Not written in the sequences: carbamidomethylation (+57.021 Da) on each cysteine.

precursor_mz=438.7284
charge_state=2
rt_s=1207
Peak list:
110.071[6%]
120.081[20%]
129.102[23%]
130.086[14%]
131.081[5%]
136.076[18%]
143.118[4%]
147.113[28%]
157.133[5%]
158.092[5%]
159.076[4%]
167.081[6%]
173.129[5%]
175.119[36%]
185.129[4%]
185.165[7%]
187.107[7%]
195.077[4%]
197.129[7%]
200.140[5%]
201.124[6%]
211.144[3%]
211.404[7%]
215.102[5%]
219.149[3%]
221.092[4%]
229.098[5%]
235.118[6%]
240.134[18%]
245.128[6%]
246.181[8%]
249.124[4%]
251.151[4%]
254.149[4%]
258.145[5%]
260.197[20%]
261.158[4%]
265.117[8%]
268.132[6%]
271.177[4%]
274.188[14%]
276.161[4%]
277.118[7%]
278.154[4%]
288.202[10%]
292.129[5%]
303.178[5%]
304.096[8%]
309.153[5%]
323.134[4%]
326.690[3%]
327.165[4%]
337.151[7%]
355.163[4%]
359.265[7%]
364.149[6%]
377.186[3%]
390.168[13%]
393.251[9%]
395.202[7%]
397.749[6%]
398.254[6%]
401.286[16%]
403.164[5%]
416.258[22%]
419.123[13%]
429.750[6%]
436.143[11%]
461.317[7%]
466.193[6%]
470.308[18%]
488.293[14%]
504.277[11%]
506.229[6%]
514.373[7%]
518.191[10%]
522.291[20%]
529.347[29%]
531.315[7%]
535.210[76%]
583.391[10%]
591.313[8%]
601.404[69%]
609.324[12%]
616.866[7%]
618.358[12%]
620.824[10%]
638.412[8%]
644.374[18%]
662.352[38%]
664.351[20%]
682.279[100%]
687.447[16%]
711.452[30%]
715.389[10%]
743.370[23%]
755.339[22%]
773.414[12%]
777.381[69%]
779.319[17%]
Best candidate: VDGMDVLK, probability 99%
Mods: none; Formula: C37H65N9O13S; Bond coverage: 6 of 7; Measured neutral mass: 875.442 Da; Order not fixed by the main ion series: G3-M4
Assignments: y(1)-H2O = 129.102, y(1)-NH3 = 130.086, y(1) = 147.113, a(2) = 187.107, b(2) = 215.102, y(2) = 260.197, y(3) = 359.265, b(4) = 403.164, b(5) = 518.191, y(6) = 662.352, y(7) = 777.381

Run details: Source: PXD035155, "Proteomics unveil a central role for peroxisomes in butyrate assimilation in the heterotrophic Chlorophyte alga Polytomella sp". Biological source: Polytomella sp. SAG 198.80. Sample conditions: strain: SAG 198.80; material: cells; medium: HBP medium with butyrate (1 gC/L); time: exponential growth phase. Proteins were digested with trypsin. Instrument: Q Exactive HF.